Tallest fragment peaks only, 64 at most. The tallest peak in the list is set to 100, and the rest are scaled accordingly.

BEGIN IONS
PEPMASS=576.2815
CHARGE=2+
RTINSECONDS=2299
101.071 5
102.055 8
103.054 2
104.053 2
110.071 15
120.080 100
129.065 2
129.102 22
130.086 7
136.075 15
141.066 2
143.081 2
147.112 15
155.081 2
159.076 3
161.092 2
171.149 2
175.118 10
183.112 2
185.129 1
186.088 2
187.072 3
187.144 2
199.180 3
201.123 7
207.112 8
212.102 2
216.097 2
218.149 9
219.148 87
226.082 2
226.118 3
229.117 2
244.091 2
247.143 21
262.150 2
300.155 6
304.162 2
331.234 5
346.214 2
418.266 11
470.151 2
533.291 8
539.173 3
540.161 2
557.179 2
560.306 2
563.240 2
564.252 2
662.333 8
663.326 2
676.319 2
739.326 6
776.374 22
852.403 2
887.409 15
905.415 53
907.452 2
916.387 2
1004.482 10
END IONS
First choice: FVENEDSLAK, probability 99%
Mods: none
Intensity explained: 77%
Cleavages seen: 9 of 9
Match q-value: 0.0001
Organism: Vibrio cholerae
Residues whose order the peaks leave open: none
Peaks accounted for: 102.06 imm. E, 120.08 imm. F, 129.10 y1-H2O, 130.09 y1-NH3, 147.11 y1, 185.13 LA internal, 201.12 y2-NH3, 216.10 EN-CO internal, 218.15 y2, 219.15 a2, 226.08 EN-H2O internal, 229.12 VE internal, 244.09 EN internal, 247.14 b2, 331.23 y3, 418.27 y4, 533.29 y5, 662.33 y6, 776.37 y7, 887.41 y8-H2O, 905.42 y8, 1004.48 y9

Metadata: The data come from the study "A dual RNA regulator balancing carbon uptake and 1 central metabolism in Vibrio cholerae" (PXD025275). The sample material stems from Vibrio cholerae O1 biovar El Tor str. N16961. Recorded for this sample: material: cell lysate immunoprecipitate; genotype: wild type with SPA-tagged vcdP over-expression plasmid; treatment: anti-FLAG pull-down; medium: LB; time: mid-log phase. Proteolytic enzyme: trypsin. Spectra from Q Exactive Plus, fragmentation method HCD.